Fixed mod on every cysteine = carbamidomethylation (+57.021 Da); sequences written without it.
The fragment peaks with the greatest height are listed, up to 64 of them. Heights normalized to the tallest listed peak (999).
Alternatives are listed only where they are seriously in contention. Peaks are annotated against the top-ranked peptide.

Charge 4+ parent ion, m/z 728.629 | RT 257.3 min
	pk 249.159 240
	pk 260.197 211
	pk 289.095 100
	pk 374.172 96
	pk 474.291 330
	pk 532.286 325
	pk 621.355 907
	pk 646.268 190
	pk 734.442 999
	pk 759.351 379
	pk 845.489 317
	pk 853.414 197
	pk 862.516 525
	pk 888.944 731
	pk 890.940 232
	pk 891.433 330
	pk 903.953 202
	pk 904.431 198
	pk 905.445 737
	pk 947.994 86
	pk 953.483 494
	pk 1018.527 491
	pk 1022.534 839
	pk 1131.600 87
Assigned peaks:
260.20	y2
474.29	y4
621.36	y5
734.44	y6
862.52	y7
1022.53	y8
890.94	y15^2
532.29	b5
905.45	b8
1018.53	b9
1131.60	b10
853.41	b15^2
888.94	b16^2
845.49	y7-NH3
289.10	internal-CQ
374.17	internal-PFE
Best hit: AKQGFPFELISDKDEALCQLFDVIK, 99%
PTMs: only the fixed ones
Formula: C133H207N31O40S
Matched intensity: 77%
Bond coverage: 12 of 24
Source protein: thioredoxin-dependent peroxiredoxin (PP_1235, Q88NH4)
Organism: Pseudomonas putida
Observed mass: 2910.487 Da
Residues the ladder does not order: A1-F5, P6-E8, S11-E15, D22-V23, I24-K25

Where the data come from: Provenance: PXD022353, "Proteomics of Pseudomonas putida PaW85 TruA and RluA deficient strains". Species: Pseudomonas putida KT2440. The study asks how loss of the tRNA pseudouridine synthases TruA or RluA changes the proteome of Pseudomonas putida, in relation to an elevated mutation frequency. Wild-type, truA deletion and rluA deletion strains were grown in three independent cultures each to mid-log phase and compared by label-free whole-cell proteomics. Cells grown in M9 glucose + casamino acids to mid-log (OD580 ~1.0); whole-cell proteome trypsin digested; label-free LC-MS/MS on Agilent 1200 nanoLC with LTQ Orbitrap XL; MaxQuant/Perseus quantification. Conditions of this sample: strain: PaW85 (KT2440 isogenic); material: whole cells; genotype: truA deletion; medium: M9 glucose + casamino acids; time: mid-log phase. Proteins were digested with trypsin. The experiment used LTQ Orbitrap XL as its mass spectrometer.